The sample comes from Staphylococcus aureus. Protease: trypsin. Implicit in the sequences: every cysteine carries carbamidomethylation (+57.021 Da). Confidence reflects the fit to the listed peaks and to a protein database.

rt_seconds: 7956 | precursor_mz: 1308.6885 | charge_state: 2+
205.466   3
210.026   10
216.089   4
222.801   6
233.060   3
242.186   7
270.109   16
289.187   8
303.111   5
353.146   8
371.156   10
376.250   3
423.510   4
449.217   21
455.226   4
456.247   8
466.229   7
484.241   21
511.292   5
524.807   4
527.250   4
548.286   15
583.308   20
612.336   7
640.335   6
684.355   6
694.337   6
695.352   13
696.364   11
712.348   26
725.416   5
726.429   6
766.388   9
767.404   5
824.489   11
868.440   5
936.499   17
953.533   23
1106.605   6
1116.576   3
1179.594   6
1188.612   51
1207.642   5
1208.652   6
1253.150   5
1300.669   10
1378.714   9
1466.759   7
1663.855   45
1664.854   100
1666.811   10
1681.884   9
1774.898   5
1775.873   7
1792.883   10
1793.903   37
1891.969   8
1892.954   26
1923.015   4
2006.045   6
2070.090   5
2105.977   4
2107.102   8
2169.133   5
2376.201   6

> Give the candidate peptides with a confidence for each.
IKPGDTIVEPTSGNTGIGLAFVCAAK, probability 99%

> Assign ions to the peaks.
- y3, 289.187
- y4, 449.217
- y5, 548.286
- y6, 695.352
- y7, 766.388
- y9, 936.499
- y11, 1106.605
- y12, 1207.642
- y14, 1378.714
- y17, 1663.855
- y18, 1792.883
- y19, 1891.969
- b2, 242.186
- b5, 511.292
- b6, 612.336
- b7, 725.416
- b8, 824.489
- b9, 953.533
- y18-H2O, 1774.898
- y18-NH3, 1775.873
- y24-NH3++, 1179.594
- b14-H2O++, 696.364
- internal PGD, 270.109
- internal CAA, 303.111
- internal PGDT, 371.156
- internal PGDTI, 484.241
- internal PGDTIV, 583.308
- y12 M+1, 1208.652

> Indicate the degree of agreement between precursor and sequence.
The computed m/z is 1308.6887; the error is therefore -0.2 ppm.

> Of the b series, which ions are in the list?
b2, b5, b6, b7, b8 and b9.

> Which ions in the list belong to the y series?
y3, y4, y5, y6, y7, y9, y11, y12, y14, y17, y18 and y19.

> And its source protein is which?
Cysteine synthase (cysK, P63870), residues 63 to 88.